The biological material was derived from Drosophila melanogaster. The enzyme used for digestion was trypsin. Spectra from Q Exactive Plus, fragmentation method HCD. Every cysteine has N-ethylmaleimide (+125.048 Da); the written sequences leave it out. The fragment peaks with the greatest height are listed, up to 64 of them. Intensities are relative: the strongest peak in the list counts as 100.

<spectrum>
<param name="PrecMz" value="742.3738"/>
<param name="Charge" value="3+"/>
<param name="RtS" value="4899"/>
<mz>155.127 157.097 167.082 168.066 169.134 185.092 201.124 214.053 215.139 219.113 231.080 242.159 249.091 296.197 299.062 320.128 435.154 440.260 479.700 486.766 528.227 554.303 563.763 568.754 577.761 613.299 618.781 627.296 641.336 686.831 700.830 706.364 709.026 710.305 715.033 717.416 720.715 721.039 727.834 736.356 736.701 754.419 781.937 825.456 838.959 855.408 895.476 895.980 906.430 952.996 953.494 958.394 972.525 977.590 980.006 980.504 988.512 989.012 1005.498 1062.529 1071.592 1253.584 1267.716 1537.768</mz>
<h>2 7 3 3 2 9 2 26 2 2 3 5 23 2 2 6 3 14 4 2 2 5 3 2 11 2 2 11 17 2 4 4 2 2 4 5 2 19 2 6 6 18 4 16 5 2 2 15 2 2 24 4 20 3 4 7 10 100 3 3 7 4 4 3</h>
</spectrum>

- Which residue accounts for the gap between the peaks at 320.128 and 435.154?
  The peaks are 115.026 apart, matching aspartate (D) with residue mass 115.027.

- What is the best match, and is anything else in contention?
  - TM[Oxidation]ADNNER[Label:13C(6)15N(4)]PVVFALSNPTSK[Label:13C(6)15N(2)]	very high

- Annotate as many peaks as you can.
  y1 = 155.127 | y2 = 242.159 | y4 = 440.260 | y5 = 554.303 | y6 = 641.336 | y7 = 754.419 | y8 = 825.456 | y9 = 972.525 | y9(2+) = 486.766 | y10 = 1071.592 | y12 = 1267.716 | y13(2+) = 717.416 | y14(2+) = 781.937 | y15(2+) = 838.959 | y16(2+) = 895.980 | y17(2+) = 953.494 | y18(2+) = 989.012 | y19(2+) = 1062.529 | b2 = 249.091 | b3 = 320.128 | b4 = 435.154 | b8 = 958.394 | b8(2+) = 479.700 | b9(2+) = 528.227 | b10(2+) = 577.761 | b11 = 1253.584 | b11(2+) = 627.296 | b12(2+) = 700.830 | y18-H2O(2+) = 980.006 | y18-NH3(2+) = 980.504 | b2-CH4SO = 185.092 | b2-H2O = 231.080 | b10-H2O(2+) = 568.754 | b11-NH3(2+) = 618.781 | b13-NH3(2+) = 727.834 | p-CH4SO(3+) = 721.039 | p-NH3(3+) = 736.701 | internal LS = 201.124 | internal FA = 219.113 | internal PVV = 296.197